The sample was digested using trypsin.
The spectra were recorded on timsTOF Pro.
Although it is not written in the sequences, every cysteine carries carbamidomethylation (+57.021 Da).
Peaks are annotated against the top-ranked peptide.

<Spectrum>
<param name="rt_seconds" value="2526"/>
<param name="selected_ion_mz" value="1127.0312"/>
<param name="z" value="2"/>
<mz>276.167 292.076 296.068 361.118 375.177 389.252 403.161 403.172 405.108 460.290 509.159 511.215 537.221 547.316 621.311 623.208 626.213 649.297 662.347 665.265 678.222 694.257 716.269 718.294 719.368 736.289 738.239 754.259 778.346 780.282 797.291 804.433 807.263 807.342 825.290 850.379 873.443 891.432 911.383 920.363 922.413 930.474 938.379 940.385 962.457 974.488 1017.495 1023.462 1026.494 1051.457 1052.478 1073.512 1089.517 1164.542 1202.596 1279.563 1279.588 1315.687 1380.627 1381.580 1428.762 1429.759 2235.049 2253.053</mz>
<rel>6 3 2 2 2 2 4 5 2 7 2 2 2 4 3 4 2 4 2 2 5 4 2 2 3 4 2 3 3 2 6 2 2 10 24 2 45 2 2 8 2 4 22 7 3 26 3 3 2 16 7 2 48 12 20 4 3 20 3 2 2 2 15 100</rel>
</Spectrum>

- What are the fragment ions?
  y2 = 276.167; y3 = 389.252; y4 = 460.290; y5 = 547.316; y6 = 662.347; y7 = 719.368; y9 = 873.443; y10 = 974.488; y11 = 1089.517; y12 = 1202.596; y13 = 1315.687; y14 = 1428.762; b4 = 403.161; b6 = 678.222; b7 = 825.290; b8 = 938.379; b9 = 1051.457; b10 = 1164.542; b11 = 1279.563; b12 = 1380.627; b8-H2O = 920.363; a7 = 797.291; a9 = 1023.462; precursor = 2253.053; int. AEC = 361.118; int. ECD = 405.108; y14 iso1 = 1429.759

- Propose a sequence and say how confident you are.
  AMAECDFILIDTPGGDSAITR, 99%

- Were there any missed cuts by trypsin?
  No missed sites.

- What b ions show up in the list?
  b4, b6, b7, b8, b9, b10, b11 and b12.

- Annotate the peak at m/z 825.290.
  That's b7 at m/z 825.290, in other words the first 7 residues (AMAECDF), charge 1+.